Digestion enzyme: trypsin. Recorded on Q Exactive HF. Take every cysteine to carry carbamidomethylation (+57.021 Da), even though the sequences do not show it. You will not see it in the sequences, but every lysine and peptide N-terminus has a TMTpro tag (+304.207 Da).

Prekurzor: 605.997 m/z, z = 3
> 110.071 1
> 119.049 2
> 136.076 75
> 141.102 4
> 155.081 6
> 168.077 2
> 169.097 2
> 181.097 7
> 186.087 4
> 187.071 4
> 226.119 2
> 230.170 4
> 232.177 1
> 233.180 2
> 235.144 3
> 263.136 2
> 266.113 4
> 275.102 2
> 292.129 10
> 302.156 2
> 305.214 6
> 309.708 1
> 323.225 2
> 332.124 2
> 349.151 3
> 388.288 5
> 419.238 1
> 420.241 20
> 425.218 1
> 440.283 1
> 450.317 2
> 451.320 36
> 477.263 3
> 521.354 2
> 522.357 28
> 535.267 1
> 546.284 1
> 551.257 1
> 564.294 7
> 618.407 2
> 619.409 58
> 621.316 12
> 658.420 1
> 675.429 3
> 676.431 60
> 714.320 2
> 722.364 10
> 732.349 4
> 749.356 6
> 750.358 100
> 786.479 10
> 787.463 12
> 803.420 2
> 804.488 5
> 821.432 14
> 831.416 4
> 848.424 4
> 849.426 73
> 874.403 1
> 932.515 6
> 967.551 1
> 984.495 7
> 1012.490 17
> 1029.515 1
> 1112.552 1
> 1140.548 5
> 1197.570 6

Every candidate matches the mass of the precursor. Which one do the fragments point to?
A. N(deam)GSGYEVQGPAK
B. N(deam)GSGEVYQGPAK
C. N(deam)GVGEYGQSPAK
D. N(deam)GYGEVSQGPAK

Answer: B
b and y ions with a match: 12 for A, 15 for B, 6 for C and 10 for D.

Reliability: very high, 99%
Assigned peaks:
ion	m/z
imm. Y	136.076
int(PA-CO)	141.102
int(GP)	155.081
int(PA)	169.097
int(QG)	186.087
int(GE)	187.071
int(GPA)	226.119
int(VY-CO)	235.144
int(VY)	263.136
int(YQ)	292.129
whole tag	305.214
int(YQG)	349.151
b1	420.241
y1	451.320
b2	477.263
y2	522.357
b3-H2O	546.284
b3	564.294
y3	619.409
b4	621.316
y4-H2O	658.420
y4	676.431
a5	722.364
b5-H2O	732.349
b5	750.358
y5-NH3	787.463
y5	804.488
a6	821.432
b6-H2O	831.416
b6	849.426
y6	967.551
a7	984.495
b7	1012.490
a8	1112.552
b8	1140.548
b9	1197.570